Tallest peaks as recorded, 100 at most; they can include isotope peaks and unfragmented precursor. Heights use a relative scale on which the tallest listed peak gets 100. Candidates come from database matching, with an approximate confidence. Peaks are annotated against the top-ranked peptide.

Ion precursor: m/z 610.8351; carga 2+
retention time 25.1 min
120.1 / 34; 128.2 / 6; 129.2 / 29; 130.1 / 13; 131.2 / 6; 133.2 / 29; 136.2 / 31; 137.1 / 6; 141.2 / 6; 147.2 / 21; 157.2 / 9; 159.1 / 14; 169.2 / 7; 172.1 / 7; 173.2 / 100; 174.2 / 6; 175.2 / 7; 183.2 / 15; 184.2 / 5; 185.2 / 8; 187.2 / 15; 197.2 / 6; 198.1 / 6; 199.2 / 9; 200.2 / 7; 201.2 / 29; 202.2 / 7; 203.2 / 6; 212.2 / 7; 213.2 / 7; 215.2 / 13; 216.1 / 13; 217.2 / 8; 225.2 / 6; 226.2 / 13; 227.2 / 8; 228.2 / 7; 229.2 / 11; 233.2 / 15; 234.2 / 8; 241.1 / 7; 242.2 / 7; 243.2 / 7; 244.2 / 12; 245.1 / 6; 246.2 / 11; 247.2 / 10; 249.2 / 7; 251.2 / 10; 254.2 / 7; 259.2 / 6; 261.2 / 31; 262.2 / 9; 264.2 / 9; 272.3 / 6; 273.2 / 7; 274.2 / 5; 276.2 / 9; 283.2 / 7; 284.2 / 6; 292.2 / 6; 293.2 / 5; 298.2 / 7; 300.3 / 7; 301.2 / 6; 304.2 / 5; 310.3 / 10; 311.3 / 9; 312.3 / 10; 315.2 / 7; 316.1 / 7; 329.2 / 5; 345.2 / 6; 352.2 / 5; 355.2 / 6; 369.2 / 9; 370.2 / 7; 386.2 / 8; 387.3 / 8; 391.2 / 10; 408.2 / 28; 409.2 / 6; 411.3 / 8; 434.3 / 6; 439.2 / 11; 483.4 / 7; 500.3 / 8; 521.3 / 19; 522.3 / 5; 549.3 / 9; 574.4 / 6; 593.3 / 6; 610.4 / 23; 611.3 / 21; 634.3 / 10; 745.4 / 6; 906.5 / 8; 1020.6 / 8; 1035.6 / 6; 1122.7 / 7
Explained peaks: 147.2 (y1 +K); 261.2 (y2 +N); 408.2 (y3 +F); 521.3 (y4 +I); 634.3 (y5 +I); 906.5 (y8 +GSQ); 1020.6 (y9 +N); 201.2 (b2 +SL); 315.2 (b3 +N); 129.2 (y1-H2O); 243.2 (y2-H2O); 244.2 (y2-NH3); 391.2 (y3-NH3); 745.4 (y6-NH3); 183.2 (b2-H2O); 298.2 (b3-NH3); 355.2 (b4-NH3); 173.2 (a2); 120.1 (Imm-F); 409.2 (y3 isotope); 522.3 (y4 isotope)
Likeliest peptide: SLNGSQIIFNK
Confidence: confident
Next best: none
Mods: none
Molecular formula: C54H89N15O17
Mass error: -0.4 ppm
Intensity explained: 36%
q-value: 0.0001
Precursor neutral mass: 1219.656 Da

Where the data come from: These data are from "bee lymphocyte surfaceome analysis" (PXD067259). The biological source of the sample is Apis mellifera. The sample: material: hemocytes; extract: cell-surface tryptic shaving peptides. Proteins were digested with trypsin. Instrument: Orbitrap Exploris 240 (fragmentation by HCD). Fragment masses are of low resolution, good to about 0.5 m/z.